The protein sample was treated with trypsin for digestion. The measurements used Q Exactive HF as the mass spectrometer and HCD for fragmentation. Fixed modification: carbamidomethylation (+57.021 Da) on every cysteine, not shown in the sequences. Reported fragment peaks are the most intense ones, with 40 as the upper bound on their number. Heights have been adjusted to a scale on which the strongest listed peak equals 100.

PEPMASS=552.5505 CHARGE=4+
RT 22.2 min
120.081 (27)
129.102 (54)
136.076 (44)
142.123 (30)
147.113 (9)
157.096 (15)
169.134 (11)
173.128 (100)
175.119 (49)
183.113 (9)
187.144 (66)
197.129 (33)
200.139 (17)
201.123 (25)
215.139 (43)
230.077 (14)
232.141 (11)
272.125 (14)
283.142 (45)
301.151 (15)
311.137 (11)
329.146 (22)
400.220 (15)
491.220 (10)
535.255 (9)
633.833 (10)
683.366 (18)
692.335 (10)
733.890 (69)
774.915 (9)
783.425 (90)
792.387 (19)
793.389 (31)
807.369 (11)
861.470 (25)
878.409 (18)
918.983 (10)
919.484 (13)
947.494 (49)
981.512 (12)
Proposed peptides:
  ITVGDGVVTVERPSEDKLHR | 0.99
Mods: none
Chemical formula: C94H159N29O32
Precursor mass error: +1.0 ppm
Explained intensity: 68%
Bonds covered: 10 of 19
Assignments:
120.081 (27) <unknown>
129.102 (54) <internal-VG-CO>
136.076 (44) <unknown>
142.123 (30) <unknown>
147.113 (9) <unknown>
157.096 (15) <internal-VG>
169.134 (11) <unknown>
173.128 (100) <internal-TV-CO>
175.119 (49) <y1>
183.113 (9) <internal-TV-H2O>
187.144 (66) <a2>
197.129 (33) <b2-H2O>
200.139 (17) <unknown>
201.123 (25) <internal-TV>
215.139 (43) <b2>
230.077 (14) <internal-GDG>
232.141 (11) <unknown>
272.125 (14) <internal-VGD>
283.142 (45) <unknown>
301.151 (15) <unknown>
311.137 (11) <unknown>
329.146 (22) <internal-VGDG>
400.220 (15) <unknown>
491.220 (10) <unknown>
535.255 (9) <unknown>
633.833 (10) <y10 2+>
683.366 (18) <y11 2+>
692.335 (10) <unknown>
733.890 (69) <y12 2+>
774.915 (9) <y13-NH3 2+>
783.425 (90) <y13 2+>
792.387 (19) <unknown>
793.389 (31) <unknown>
807.369 (11) <unknown>
861.470 (25) <y15 2+>
878.409 (18) <unknown>
918.983 (10) <y16 2+>
919.484 (13) <y16 2+ iso1>
947.494 (49) <y17 2+>
981.512 (12) <y8>